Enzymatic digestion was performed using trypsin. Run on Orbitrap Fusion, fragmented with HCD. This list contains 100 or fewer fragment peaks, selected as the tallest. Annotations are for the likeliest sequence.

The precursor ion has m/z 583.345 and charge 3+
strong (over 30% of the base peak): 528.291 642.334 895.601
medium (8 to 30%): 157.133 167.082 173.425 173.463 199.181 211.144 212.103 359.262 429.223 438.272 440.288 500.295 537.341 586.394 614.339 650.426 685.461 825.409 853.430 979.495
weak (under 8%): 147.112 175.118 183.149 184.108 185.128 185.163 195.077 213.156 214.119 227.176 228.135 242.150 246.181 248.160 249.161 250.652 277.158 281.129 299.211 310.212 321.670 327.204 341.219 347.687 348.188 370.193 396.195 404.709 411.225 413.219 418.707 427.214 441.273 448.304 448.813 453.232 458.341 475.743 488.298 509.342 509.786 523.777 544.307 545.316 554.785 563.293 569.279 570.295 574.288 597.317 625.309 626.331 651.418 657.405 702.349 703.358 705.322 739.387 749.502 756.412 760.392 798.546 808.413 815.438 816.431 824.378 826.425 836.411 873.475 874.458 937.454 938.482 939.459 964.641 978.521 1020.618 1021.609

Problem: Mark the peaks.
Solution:
147.112: y1
183.149: internal PL-CO
184.108: internal NP-CO
211.144: internal PL
212.103: internal NP
214.119: internal VN
228.135: internal VGA
246.181: y2
310.212: internal PLV
321.670: b7^2
327.204: internal VGAV
341.219: internal LVGA
359.262: y3
370.193: b8^2
418.707: b9-NH3^2
427.214: b9^2
429.223: b5
438.272: internal PLVGA
448.304: y9^2
475.743: b10^2
500.295: a6
523.777: b11-NH3^2
528.291: b6
537.341: internal PLVGAV
586.394: y6
614.339: a7
625.309: b7-NH3
642.334: b7
685.461: y7
739.387: b8
798.546: y8
836.411: b9-NH3
853.430: b9
895.601: y9

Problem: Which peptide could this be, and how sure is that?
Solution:
- RGTGGVNPNPLVGAVIVK (99%)